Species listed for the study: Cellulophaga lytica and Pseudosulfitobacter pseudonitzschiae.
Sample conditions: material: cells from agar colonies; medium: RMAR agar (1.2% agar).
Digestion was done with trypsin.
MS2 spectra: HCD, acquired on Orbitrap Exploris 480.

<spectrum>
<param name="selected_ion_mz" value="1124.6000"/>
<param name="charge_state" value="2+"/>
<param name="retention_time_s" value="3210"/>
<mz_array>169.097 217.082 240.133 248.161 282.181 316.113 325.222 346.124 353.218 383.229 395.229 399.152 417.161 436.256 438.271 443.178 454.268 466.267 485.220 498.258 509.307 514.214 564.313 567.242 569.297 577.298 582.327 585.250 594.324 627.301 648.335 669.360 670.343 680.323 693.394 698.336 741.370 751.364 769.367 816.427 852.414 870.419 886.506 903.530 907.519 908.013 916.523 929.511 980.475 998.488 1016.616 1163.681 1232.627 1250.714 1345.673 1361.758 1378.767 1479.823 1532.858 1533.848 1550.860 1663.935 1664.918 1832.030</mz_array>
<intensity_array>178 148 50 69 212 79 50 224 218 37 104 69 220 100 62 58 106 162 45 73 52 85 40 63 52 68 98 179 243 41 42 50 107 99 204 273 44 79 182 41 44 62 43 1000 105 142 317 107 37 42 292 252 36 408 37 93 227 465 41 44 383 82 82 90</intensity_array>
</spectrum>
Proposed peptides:
  TDEAPALATQSFLPIVQAFTK	very strong, 99%
Chemical formula: C103H162N24O32
Monoisotopic mass: 2247.1787 Da
Error: +3.0 ppm
Explained intensity: 90%
Backbone bonds with an ion: 17 of 20
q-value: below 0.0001
Protein match: Isocitrate dehydrogenase [NADP] (Celly_0015, F0RFA8)
Position in protein: 9-29
Taxon: Cellulophaga lytica
Precursor neutral mass: 2247.185 Da
Residues whose order the peaks leave open: T1-D2, P14-I15, T20-K21
Marked peaks: 169.097 (internal AP); 217.082 (b2+); 240.133 (internal APA); 248.161 (y2+); 282.181 (internal PAL); 316.113 (internal DEA); 346.124 (b3+); 353.218 (internal APAL); 395.229 (y3+); 399.152 (b4-H2O+); 417.161 (b4+); 438.271 (internal PIVQ); 454.268 (internal PALAT); 466.267 (y4+); 509.307 (internal PIVQA); 514.214 (b5+); 567.242 (b6-H2O+); 577.298 (y5-NH3+); 582.327 (internal PALATQ); 585.250 (b6+); 594.324 (y5+); 670.343 (a7+); 680.323 (b7-H2O+); 693.394 (y6+); 698.336 (b7+); 751.364 (b8-H2O+); 769.367 (b8+); 852.414 (b9-H2O+); 870.419 (b9+); 886.506 (y8-NH3+); 903.530 (y8+); 907.519 (y17-H2O++); 908.013 (y17-NH3++); 916.523 (y17++); 980.475 (b10-H2O+); 998.488 (b10+); 1016.616 (y9+); 1163.681 (y10+); 1250.714 (y11+); 1345.673 (b13+); 1361.758 (y12-NH3+); 1378.767 (y12+); 1479.823 (y13+); 1532.858 (y14-H2O+); 1533.848 (y14-H2O+ M+1); 1550.860 (y14+); 1663.935 (y15+); 1832.030 (y17+)